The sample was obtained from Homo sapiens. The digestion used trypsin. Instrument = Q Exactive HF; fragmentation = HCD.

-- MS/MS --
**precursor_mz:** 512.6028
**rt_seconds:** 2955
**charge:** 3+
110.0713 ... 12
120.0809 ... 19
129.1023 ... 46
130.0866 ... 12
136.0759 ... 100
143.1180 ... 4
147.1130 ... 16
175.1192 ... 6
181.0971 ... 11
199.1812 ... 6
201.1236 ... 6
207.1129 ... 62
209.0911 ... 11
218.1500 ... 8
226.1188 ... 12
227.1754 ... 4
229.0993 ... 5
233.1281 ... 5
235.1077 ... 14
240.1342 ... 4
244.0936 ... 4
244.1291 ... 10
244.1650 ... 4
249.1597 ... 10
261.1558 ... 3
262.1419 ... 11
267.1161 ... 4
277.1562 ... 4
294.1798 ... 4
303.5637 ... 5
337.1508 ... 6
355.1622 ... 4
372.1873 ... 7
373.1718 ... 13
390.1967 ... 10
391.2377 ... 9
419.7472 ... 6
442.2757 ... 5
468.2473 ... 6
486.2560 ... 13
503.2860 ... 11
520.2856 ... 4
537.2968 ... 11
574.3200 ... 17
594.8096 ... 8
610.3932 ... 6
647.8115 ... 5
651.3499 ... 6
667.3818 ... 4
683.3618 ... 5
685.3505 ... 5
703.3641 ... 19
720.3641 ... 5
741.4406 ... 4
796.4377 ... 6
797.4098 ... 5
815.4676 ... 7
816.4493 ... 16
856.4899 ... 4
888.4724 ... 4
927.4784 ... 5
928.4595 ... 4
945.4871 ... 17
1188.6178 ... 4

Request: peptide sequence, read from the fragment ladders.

Precursor (3+) at m/z 512.6028: neutral mass 1534.787 Da.

y series, C-terminal residue first, counted from water plus a proton (19.018):
y1 147.1130: +128.0952 = K
y2 262.1419: +115.0289 = D
y3 390.1967: +128.0548 = Q
y4 503.2860: +113.0893 = L/I
y5 574.3200: +71.0340 = A
y6 703.3641: +129.0441 = E
y7 816.4493: +113.0852 = L/I
y8 945.4871: +129.0378 = E
y10 1188.6178: +243.1307 = possibly D + K, or R + S (order not shown)
Taking the last y ion from MH+ leaves 347.18 = a gap that this step does not resolve

b ladder, read from the N-terminal end, beginning with a proton (1.007):
b2 235.1077: +234.1004 = possibly A + Y, or F + S, or H + P (order not shown)
b 720.3641: +485.2564 = a gap that this step does not resolve

The complement of y 1188.6178 lies 113.08 from b 235.1077: L/I

These steps get as far as (234.1004 Da)L(243.1307 Da)ELEALQDK, leaving the gaps open. Read L as L or I.

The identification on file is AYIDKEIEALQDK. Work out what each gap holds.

The gap of 234.1004 is AY, calculated 234.100.
The gap of 243.1307 is DK, calculated 243.122.
The peptide's calculated mass is 1534.788 Da.

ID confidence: 99%
Fragment annotation: y1-H2O = 129.1023 | y1-NH3 = 130.0866 | imm Y = 136.0759 | y1 = 147.1130 | a2 = 207.1129 | b2 = 235.1077 | internal QD = 244.0936 | y2-H2O = 244.1291 | internal YI-CO = 249.1597 | y2 = 262.1419 | internal YI = 277.1562 | y3-H2O = 372.1873 | y3-NH3 = 373.1718 | y3 = 390.1967 | y4-NH3 = 486.2560 | y4 = 503.2860 | y9²⁺ = 537.2968 | y5 = 574.3200 | y10²⁺ = 594.8096 | y11²⁺ = 651.3499 | y6-H2O = 685.3505 | y6 = 703.3641 | b6 = 720.3641 | y7 = 816.4493 | y8-H2O = 927.4784 | y8-NH3 = 928.4595 | y8 = 945.4871 | y10 = 1188.6178